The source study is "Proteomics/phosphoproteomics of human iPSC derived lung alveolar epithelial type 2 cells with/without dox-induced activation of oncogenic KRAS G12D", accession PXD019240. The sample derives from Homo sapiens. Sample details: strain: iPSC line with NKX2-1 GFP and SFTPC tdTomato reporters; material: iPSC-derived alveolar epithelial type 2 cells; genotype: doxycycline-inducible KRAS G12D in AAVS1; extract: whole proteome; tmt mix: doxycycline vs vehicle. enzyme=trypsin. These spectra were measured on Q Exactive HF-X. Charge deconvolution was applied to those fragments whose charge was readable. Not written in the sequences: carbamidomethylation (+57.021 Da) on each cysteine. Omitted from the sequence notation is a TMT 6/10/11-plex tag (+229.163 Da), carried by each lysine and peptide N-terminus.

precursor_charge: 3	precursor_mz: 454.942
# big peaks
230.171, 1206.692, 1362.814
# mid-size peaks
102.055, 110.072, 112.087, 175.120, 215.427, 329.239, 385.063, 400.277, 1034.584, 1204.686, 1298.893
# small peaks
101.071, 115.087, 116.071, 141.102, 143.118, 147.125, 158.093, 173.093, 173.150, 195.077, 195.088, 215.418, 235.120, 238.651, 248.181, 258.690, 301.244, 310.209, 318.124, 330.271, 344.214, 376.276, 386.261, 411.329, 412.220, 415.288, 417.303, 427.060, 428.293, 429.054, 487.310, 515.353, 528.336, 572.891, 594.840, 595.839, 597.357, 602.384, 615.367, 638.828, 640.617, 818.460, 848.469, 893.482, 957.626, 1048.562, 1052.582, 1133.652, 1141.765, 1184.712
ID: VAQSESKR [very high, 99%]
Modified residues: only the fixed ones; Monoisotopic mass: 1361.8033 Da; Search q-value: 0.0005
Explained peaks:
* 175.12 = y1
* 310.21 = y3++
* 1034.58 = y7
* 329.24 = b1
* 400.28 = b2
* 528.34 = b3
* 615.37 = b4
* 158.09 = y1-NH3
* 515.35 = y2-NH3
* 602.38 = y3-NH3
* 818.46 = y5-NH3
* 597.36 = b4-H2O
* 301.24 = a1
* 1362.81 = p
* 101.07 = immonium Q
* 102.06 = immonium E
* 112.09 = immonium R-NH3
* 230.17 = tag ion